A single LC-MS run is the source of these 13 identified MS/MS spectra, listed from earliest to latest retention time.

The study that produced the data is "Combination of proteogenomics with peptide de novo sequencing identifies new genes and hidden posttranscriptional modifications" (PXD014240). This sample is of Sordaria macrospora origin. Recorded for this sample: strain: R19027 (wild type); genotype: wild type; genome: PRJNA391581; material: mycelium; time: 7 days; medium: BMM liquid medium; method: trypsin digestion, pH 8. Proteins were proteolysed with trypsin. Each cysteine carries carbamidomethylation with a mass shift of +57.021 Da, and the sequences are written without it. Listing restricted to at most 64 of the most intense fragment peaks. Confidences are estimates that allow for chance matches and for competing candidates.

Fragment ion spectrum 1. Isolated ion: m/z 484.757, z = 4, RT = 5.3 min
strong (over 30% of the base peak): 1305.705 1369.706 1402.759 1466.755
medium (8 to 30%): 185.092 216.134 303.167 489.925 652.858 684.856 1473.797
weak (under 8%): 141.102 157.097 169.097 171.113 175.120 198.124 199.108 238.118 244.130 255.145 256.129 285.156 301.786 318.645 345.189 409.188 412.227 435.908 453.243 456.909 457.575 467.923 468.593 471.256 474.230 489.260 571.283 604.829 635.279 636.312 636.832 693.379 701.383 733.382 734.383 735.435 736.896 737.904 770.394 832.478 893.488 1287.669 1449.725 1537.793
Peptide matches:
#1 SKSPAPPGTRPPKPESM[Oxidation]R	0.90
Peaks accounted for:
175.120,y1
198.124,b2-18
199.108,b2-17
216.134,b2
285.156,b3-18
303.167,b3
345.189,y3-64
409.188,y3
412.227,b9^2+
453.243,b5-18
456.909,y12^3+
471.256,b5
474.230,y4-64
489.260,y13^3+
571.283,y5-64
635.279,y5
652.858,y12-64^2+
684.856,y12^2+
701.383,y13-64^2+
733.382,y13^2+
893.488,y8-64

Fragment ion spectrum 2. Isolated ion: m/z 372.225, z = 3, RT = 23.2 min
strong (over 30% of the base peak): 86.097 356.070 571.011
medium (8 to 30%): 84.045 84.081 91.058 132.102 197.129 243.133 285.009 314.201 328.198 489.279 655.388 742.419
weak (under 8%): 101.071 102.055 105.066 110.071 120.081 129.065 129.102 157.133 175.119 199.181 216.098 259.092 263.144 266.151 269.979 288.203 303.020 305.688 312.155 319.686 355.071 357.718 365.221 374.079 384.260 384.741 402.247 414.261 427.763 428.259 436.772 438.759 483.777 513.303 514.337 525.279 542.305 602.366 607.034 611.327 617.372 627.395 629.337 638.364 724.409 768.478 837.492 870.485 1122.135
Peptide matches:
#1 KALAEISNLR	0.99
Peaks accounted for:
84.045,Imm-E-18
84.081,Imm-K-17
86.097,Imm-L/I
102.055,Imm-E
175.119,y1
288.203,y2
384.260,b4
402.247,y3
489.279,y4
513.303,b5
602.366,y5

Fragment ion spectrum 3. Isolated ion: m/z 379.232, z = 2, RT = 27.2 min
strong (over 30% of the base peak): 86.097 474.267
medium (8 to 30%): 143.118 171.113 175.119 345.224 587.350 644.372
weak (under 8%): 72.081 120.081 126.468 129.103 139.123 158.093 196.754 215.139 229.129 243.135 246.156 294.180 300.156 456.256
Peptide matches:
#1 LGIEVAR	0.99
Peaks accounted for:
72.081,Imm-V
86.097,Imm-L/I
143.118,a2
158.093,y1-17
171.113,b2
175.119,y1
215.139,int IE-28
229.129,y2-17
243.135,int IE
246.156,y2
294.180,y5^2+
300.156,int GIE
345.224,y3
456.256,y4-18
474.267,y4
587.350,y5
644.372,y6

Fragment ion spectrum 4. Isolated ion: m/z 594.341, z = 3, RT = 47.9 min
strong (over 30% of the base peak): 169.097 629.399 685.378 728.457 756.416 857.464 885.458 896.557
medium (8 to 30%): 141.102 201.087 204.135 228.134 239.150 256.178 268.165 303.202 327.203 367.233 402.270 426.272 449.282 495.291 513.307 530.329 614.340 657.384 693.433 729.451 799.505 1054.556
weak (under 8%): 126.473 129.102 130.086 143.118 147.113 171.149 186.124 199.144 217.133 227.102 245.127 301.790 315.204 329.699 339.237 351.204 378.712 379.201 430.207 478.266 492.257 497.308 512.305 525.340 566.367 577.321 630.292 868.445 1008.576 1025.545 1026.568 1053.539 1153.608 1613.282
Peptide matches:
#1 VRPFGGAAEPAVVQVVGK	0.99
Peaks accounted for:
129.102,y1-18
130.086,y1-17
141.102,int PA-28
147.113,y1
169.097,int PA
171.149,int VV-28
186.124,y2-18
199.144,int VV
201.087,int AE
204.135,y2
217.133,int PF-28
227.102,int EP
228.134,int VQ
239.150,b2-17
245.127,int PF
256.178,b2
268.165,int PAV
303.202,y3
315.204,y6^2+
327.203,int VVQ
367.233,int PAVV
378.712,b8^2+
402.270,y4
426.272,int VVQV
430.207,int PFGGA
495.291,int PAVVQ
513.307,y10^2+
530.329,y5
614.340,b6
629.399,y6
657.384,a7
685.378,b7
756.416,b8
799.505,y8
857.464,a9
885.458,b9
896.557,y9
1008.576,y10-17
1053.539,b11

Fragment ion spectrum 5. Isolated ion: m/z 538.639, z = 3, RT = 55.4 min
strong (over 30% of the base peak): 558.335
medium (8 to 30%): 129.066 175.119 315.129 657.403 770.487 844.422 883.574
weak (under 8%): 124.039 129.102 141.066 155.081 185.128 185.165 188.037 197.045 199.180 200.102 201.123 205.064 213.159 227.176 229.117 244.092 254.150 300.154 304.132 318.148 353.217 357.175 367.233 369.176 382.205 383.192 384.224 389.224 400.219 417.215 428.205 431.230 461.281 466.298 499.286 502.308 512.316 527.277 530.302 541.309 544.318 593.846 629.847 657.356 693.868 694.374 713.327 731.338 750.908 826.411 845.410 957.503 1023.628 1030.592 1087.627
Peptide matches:
#1 AGADLVGM[Oxidation]ILVPGTKR	0.99
Peaks accounted for:
129.066,b2
155.081,int PG
175.119,y1
185.165,int LV-28
199.180,int IL-28
200.102,b3
201.123,int DL-28
205.064,int GM[Oxidation]
213.159,int LV
227.176,int IL
229.117,int DL
244.092,int GAD
254.150,int VPG
300.154,int ADL
304.132,int VGM[Oxidation]
315.129,b4
318.148,int GM[Oxidation]I
357.175,int GADL
367.233,int LVPG
384.224,int PGTK
417.215,int LVGM[Oxidation]
431.230,int GM[Oxidation]IL
461.281,y4
499.286,a6
512.316,y10-64^2+
527.277,b6
541.309,y5-17
544.318,y10^2+
558.335,y5
593.846,y11^2+
657.403,y6
713.327,b8-18
731.338,b8
770.487,y7
826.411,b9-18
844.422,b9
883.574,y8
957.503,b10
1023.628,y10-64
1087.627,y10

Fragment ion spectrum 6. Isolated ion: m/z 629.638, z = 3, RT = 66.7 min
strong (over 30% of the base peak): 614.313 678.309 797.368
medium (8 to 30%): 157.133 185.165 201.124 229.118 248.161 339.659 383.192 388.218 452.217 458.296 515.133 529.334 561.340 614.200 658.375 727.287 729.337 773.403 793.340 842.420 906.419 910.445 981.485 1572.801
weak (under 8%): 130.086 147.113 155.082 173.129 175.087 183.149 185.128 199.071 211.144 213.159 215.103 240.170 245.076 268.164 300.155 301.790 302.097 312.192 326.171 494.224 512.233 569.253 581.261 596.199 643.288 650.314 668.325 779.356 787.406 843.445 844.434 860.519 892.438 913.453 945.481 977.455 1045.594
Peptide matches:
#1 GPIDEGVELAIDPETGM[Oxidation]K	0.99
Peaks accounted for:
130.086,y1-17
147.113,y1
155.082,b2
157.133,int LA-28
183.149,int PI-28
185.128,int LA
201.124,int ID-28
211.144,int PI
229.118,int ID
240.170,a3
245.076,int DE
268.164,b3
300.155,int AID
302.097,int DEG
326.171,int PID
339.659,y6^2+
383.192,b4
388.218,y4-64
452.217,y4
494.224,b5-18
512.233,b5
569.253,b6
581.261,y5
614.313,y6-64
650.314,b7-18
668.325,b7
678.309,y6
729.337,y7-64
779.356,b8-18
793.340,y7
797.368,b8
842.420,y8-64
892.438,b9-18
906.419,y8
910.445,b9
977.455,y9
981.485,b10

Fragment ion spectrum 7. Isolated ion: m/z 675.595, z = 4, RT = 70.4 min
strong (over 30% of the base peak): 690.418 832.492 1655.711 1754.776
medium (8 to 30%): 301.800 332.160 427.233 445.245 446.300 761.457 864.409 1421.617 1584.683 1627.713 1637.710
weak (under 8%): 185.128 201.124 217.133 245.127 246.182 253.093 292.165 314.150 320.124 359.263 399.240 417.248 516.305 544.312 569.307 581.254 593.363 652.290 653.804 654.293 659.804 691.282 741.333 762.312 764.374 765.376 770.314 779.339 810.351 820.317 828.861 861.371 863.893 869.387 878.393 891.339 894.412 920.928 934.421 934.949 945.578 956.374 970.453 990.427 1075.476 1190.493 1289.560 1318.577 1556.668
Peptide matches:
#1 SSYKDALESSTHDYAVIAAPFSIVK	0.99
Peaks accounted for:
185.128,int AL
201.124,int SI
217.133,int PF-28
245.127,int PF
246.182,y2
253.093,int HD
292.165,int YK
314.150,int PFS-18
320.124,b3-18
332.160,int PFS
359.263,y3
445.245,int PFSI
446.300,y4
544.312,int PFSIV
581.254,b5
593.363,y5
652.290,b6
653.804,b12^2+
690.418,y6
761.457,y7
765.376,b7
832.492,y8
869.387,b16-17^2+
894.412,b8
934.421,b17^2+
945.578,y9
1289.560,b12-17
1421.617,b13
1584.683,b14
1627.713,a15
1637.710,b15-18
1655.711,b15
1754.776,b16

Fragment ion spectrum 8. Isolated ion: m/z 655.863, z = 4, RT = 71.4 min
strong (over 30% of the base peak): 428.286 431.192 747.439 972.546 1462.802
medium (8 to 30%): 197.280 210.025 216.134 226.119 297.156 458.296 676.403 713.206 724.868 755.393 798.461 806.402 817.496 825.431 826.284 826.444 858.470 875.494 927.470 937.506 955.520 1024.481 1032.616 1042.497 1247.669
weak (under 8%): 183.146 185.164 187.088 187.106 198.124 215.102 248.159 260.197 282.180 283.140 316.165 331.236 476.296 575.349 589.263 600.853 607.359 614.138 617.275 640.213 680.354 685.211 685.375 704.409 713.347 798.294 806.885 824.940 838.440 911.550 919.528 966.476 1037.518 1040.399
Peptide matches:
#1 SKPIHKLDIPAFDWPQATFPALK	0.99
Peaks accounted for:
198.124,b2-18
216.134,b2
226.119,int PQ
260.197,y2
282.180,int IPA
297.156,int PQA
316.165,int PAF
331.236,y3
428.286,y4
431.192,int PAFD
476.296,int KPIH
575.349,y5
600.853,b11^2+
676.403,y6
704.409,int PIHKLD
747.439,y7
824.940,b14^2+
825.431,b22^3+
858.470,y8-17
875.494,y8
919.528,b8
937.506,b16^2+
955.520,y9-17
972.546,y9
1032.616,b9
1462.802,b13

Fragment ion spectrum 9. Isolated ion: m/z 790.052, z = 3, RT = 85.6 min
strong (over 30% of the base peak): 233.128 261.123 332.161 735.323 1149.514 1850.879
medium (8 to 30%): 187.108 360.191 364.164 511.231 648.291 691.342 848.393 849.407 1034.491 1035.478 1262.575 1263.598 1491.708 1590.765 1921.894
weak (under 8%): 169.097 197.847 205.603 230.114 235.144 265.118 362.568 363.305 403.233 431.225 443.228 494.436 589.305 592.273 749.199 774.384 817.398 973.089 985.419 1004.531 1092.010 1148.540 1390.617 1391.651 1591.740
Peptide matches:
#1 SVPYAPYVTQLDWISHFGCK	0.99
Peaks accounted for:
169.097,b2-18
187.108,b2
230.114,int TQ
233.128,int PY-28
261.123,int PY
332.161,int PYA
360.191,int VPY
364.164,y3
431.225,int VPYA
511.231,y4
592.273,int PYAPY
648.291,y5
691.342,int PYAPYV
735.323,y6
848.393,y7
1034.491,y8
1149.514,y9
1262.575,y10
1491.708,y12
1590.765,y13
1850.879,y15
1921.894,y16

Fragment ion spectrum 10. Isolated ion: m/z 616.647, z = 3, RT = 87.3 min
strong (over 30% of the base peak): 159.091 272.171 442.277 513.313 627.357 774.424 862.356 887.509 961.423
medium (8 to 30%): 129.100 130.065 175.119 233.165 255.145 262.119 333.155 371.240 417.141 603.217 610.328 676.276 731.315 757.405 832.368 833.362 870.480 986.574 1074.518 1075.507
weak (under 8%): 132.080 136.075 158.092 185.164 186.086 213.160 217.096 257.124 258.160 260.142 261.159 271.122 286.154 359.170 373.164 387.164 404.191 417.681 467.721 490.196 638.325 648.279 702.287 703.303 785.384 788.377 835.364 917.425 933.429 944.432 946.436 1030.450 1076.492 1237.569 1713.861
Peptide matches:
#1 MKDDWWVIFNAAVPR	0.99
Peaks accounted for:
158.092,y1-17
159.091,Imm-W
175.119,y1
185.164,int VI-28
186.086,int NA
213.160,int VI
233.165,int IF-28
255.145,y2-17
257.124,int NAA
258.160,int WV-28
260.142,b2
261.159,int IF
262.119,int FN
272.171,y2
286.154,int WV
333.155,int FNA
371.240,y3
373.164,int WW
404.191,int FNAA
417.141,int DDW
442.277,y4
490.196,b4
513.313,y5
603.217,int DDWW
610.328,y6-17
627.357,y6
648.279,a5
676.276,b5
757.405,y7-17
774.424,y7
862.356,b6
870.480,y8-17
887.509,y8
933.429,a7
961.423,b7
986.574,y9

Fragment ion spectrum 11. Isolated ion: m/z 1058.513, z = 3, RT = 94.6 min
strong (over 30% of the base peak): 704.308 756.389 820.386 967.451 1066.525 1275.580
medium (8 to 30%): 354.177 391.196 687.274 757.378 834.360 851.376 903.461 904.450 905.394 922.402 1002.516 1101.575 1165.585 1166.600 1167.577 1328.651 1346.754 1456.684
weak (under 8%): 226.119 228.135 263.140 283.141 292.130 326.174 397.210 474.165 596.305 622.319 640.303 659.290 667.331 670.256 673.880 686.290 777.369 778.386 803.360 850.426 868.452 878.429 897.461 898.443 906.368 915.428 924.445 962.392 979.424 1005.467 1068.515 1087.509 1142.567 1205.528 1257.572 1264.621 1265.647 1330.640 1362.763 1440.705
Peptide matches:
#1 AGTNM[Oxidation]NVFAGPQALETVQYVVFPNM[Oxidation]DSLK	0.90
Peaks accounted for:
226.119,int PQ
228.135,int VQ
263.140,int YV
283.141,int GPQ
292.130,int QY
354.177,int AGPQ
391.196,int VQY
474.165,b5-17
640.303,b7-64
686.290,b7-18
687.274,b7-17
704.308,b7
756.389,y7-64
778.386,y13^2+
803.360,y7-17
820.386,y7
834.360,b8-17
851.376,b8
905.394,b9-17
915.428,b10-64
922.402,b9
962.392,b10-17
967.451,y8
979.424,b10
1002.516,y9-64
1066.525,y9
1165.585,y10
1257.572,b13-18
1275.580,b13
1328.651,y11

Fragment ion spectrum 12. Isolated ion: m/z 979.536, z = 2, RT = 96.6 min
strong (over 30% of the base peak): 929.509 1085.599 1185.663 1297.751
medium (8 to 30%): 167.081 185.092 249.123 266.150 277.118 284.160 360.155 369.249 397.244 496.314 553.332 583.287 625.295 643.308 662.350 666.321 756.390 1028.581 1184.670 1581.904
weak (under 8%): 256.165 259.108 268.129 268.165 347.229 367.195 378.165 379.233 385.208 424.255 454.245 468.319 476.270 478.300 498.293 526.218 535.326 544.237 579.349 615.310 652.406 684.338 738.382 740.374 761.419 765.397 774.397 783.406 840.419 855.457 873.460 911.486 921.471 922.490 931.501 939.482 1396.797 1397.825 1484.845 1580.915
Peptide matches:
#1 EFTPSVLVGVPAVWETVK	0.99
Peaks accounted for:
167.081,int PS-18
185.092,int PS
249.123,a2
256.165,int VGV
259.108,b2-18
266.150,int PSV-18
268.165,int VPA
277.118,b2
284.160,int PSV
347.229,y3
360.155,b3-18
369.249,int VLVG
378.165,b3
385.208,int TPSV
397.244,int PSVL
454.245,int PAVW
476.270,y4
496.314,int PSVLV
544.237,b5-18
553.332,int PSVLVG
583.287,int PAVWE
643.308,b6-18
662.350,y5
684.338,int PAVWET
756.390,b7-18
761.419,y6
774.397,b7
855.457,b8-18
929.509,y8
1028.581,y9
1085.599,y10
1184.670,y11
1297.751,y12
1580.915,y15

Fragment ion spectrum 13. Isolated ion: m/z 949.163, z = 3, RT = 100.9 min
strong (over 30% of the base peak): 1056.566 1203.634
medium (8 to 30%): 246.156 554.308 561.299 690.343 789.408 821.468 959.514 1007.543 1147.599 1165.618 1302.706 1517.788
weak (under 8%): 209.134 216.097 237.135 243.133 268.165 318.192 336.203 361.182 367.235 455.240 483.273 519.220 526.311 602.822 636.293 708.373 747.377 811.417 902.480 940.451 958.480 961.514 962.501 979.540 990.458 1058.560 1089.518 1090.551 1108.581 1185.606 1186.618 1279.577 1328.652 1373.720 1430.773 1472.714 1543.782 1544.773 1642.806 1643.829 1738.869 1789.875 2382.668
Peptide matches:
#1 HVVFAPGLWTGYSGAVFPGLVESIDAR	0.99
Peaks accounted for:
216.097,int SGA
237.135,b2
246.156,y2
268.165,int PGL
318.192,b3-18
336.203,b3
361.182,y3
367.235,int PGLV
483.273,b4
526.311,a5
554.308,b5
561.299,y5
690.343,y6
708.373,b7
789.408,y7
821.468,b8
902.480,y8
959.514,y9
1007.543,b9
1056.566,y10
1108.581,b10
1147.599,b11-18
1165.618,b11
1185.606,y11-18
1186.618,b23^2+
1203.634,y11
1302.706,y12
1328.652,b12
1373.720,y13
1430.773,y14
1472.714,b14
1517.788,y15
1543.782,b15
1544.773,b15 isotope
1642.806,b16
1789.875,b17